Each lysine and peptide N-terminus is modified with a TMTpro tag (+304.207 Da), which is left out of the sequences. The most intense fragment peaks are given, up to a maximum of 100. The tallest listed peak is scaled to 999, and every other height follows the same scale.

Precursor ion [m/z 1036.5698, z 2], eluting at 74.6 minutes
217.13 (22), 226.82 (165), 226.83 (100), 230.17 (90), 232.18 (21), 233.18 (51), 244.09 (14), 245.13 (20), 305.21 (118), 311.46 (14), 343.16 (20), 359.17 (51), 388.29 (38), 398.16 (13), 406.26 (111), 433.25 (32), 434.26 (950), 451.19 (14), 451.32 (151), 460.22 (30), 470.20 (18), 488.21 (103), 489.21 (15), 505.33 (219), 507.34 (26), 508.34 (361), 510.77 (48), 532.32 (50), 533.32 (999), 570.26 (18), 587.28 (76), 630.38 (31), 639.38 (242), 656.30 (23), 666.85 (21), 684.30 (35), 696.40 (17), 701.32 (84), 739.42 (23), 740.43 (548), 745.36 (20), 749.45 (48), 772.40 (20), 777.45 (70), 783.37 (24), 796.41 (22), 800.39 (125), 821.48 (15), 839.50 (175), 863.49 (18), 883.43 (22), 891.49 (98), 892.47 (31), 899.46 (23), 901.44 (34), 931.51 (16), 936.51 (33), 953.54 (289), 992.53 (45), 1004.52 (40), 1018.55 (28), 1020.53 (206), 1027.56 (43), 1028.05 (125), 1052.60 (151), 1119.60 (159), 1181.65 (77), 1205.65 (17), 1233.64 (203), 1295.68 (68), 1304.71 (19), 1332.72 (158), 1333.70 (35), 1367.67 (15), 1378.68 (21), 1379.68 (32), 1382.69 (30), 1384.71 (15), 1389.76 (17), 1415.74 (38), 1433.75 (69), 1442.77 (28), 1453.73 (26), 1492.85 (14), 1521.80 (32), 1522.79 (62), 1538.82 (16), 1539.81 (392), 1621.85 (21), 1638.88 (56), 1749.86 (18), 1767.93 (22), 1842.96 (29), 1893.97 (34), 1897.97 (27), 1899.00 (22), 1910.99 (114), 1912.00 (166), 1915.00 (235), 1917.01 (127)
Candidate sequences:
* EVPFNEVNVTMGK (confidence 0.99)
Mods: only the fixed ones
Elemental formula: C80[13C]14H152N18[15N]4O27S
Calculated monoisotopic mass: 2071.1269 Da
Cleavages seen: 12 of 12
Protein match: DNA-directed RNA polymerase subunit beta' (rpoC, Q6MJ10)
Position in protein: 573-585
Explained peaks:
217.13: int. PF-CO
244.09: int. NE
245.13: int. PF
305.21: tag ion
343.16: int. NEV
359.17: int. PFN
406.26: a1+
434.26: b1+
451.32: y1+
488.21: int. PFNE
505.33: a2+
508.34: y2+
533.32: b2+
587.28: int. PFNEV
630.38: b3+
639.38: y3+
701.32: int. PFNEVN
740.43: y4+
749.45: a4+
777.45: b4+
821.48: y5-H2O+
839.50: y5+
891.49: b5+
936.51: y6-NH3+
953.54: y6+
992.53: a6+
1020.53: b6+
1027.56: prec-H2O++
1028.05: prec-NH3++
1052.60: y7+
1119.60: b7+
1181.65: y8+
1205.65: a8+
1233.64: b8+
1295.68: y9+
1304.71: a9+
1332.72: b9+
1415.74: b10-H2O+
1433.75: b10+
1442.77: y10+
1521.80: y11-H2O+
1522.79: y11-NH3+
1539.81: y11+
1638.88: y12+

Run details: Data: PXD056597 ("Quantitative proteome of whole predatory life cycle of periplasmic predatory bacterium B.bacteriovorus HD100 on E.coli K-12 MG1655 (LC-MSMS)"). Origin (species): Bdellovibrio bacteriovorus HD100. The digestion used trypsin. Instrument of acquisition: Orbitrap Fusion Lumos.